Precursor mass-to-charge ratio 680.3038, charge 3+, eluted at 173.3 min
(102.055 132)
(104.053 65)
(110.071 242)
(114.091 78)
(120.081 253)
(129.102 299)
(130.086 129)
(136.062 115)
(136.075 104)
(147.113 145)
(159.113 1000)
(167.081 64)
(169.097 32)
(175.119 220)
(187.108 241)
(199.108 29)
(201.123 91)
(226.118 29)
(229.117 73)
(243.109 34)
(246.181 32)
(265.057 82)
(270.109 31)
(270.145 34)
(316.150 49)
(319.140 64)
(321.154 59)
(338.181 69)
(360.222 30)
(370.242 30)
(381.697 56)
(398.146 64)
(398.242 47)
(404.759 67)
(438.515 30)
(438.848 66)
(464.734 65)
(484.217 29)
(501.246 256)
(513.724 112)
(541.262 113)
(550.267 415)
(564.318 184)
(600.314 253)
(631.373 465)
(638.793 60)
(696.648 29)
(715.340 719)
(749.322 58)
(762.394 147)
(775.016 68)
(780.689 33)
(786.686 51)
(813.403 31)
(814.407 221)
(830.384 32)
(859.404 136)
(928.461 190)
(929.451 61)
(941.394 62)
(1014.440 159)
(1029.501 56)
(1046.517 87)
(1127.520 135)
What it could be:
1) KAGLSEEDDS(ph)LVDVYYR (prob. 90%)
2) KAGLS(ph)EEDDSLVDVYYR (prob. 10%)
Error: -1.8 ppm
Intensity explained: 29%
Organism: Homo sapiens
What each peak is, taking the likeliest candidate:
m/z 175.119: y1
m/z 338.181: y2
m/z 501.246: y3
m/z 600.314: y4
m/z 715.340: y5
m/z 814.407: y6
m/z 370.242: b4
m/z 830.384: b8
m/z 321.154: y2-NH3
m/z 484.217: y3-NH3
m/z 1014.440: b10-H3PO4
m/z 1127.520: b11-H3PO4
m/z 102.055: imm E
m/z 136.075: imm Y

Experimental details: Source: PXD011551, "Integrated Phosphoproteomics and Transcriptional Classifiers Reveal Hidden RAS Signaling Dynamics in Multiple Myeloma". Sample origin: Homo sapiens. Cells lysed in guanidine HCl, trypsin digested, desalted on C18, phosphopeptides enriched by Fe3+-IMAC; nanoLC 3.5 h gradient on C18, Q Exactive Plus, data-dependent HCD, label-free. Sample details: health: multiple myeloma; strain: AMO-1; extract: phosphopeptide enrichment (Fe3+-IMAC). The sample was digested using trypsin. Peptides were fragmented with HCD and the spectra were recorded on Q Exactive Plus.